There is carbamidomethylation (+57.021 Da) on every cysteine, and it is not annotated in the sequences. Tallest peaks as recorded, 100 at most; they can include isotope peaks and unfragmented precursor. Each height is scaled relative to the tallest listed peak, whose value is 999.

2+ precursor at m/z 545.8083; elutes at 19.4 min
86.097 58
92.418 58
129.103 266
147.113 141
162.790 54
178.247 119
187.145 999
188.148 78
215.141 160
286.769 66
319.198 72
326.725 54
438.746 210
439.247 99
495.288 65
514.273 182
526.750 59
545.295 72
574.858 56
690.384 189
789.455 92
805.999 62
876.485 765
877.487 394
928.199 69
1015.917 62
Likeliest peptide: TISVNKETAK
Confidence: confident
Molecular formula: C46H83N13O17 | Calculated monoisotopic mass: 1089.6030 Da | Error: -0.9 ppm | Matched intensity: 80% | Backbone bonds with an ion: 6 of 9 | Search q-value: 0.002 | Source protein: Large ribosomal subunit protein uL13 (rplM, A0A0H5AZI5) | Precursor neutral mass: 1089.602 Da
Peaks accounted for:
147.113,y1 +K
319.198,y3 +TA
690.384,y6 +NKE
789.455,y7 +V
876.485,y8 +S
438.746,y8++
495.288,y9++ +I
215.141,b2 +TI
129.103,y1-H2O
187.145,a2
86.097,immonium L/I
188.148,a2 M+1
439.247,y8++ M+1
877.487,y8 M+1

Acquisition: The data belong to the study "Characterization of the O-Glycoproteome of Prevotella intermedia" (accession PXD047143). Species of origin: Prevotella intermedia ATCC 25611 = DSM 20706. The sample: strain: ATCC 25611. The digesting enzyme was trypsin. Instrument used: Orbitrap Fusion Lumos.